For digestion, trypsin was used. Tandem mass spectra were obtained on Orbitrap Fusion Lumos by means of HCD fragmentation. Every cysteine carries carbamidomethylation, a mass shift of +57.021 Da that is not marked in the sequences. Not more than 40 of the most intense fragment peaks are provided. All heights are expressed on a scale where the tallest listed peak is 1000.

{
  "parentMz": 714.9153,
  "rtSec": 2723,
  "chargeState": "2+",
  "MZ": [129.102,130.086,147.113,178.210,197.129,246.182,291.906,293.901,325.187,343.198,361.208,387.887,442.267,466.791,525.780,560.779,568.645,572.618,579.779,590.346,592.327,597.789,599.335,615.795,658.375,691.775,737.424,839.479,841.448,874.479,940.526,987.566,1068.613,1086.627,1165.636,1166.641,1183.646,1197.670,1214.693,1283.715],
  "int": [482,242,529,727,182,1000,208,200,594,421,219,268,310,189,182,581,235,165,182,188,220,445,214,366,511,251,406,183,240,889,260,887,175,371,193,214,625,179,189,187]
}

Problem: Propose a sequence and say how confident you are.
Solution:
  ITQVLHFTKDVK | 0.99

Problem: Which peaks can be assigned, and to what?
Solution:
147.113 → y(1) +K
246.182 → y(2) +V
361.208 → y(3) +D
590.346 → y(5) +TK
737.424 → y(6) +F
874.479 → y(7) +H
987.566 → y(8) +L
1086.627 → y(9) +V
1214.693 → y(10) +Q
658.375 → y(11)++ +T
343.198 → b(3) +ITQ
442.267 → b(4) +V
839.479 → b(7) +LHF
940.526 → b(8) +T
1068.613 → b(9) +K
1183.646 → b(10) +D
592.327 → b(10)++
129.102 → y(1)-H2O
130.086 → y(1)-NH3
1197.670 → y(10)-NH3
599.335 → y(10)-NH3++
197.129 → b(2)-H2O
325.187 → b(3)-H2O
1165.636 → b(10)-H2O
1166.641 → b(10)-H2O 13C

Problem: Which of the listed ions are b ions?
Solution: b3, b4, b7, b8, b9 and b10.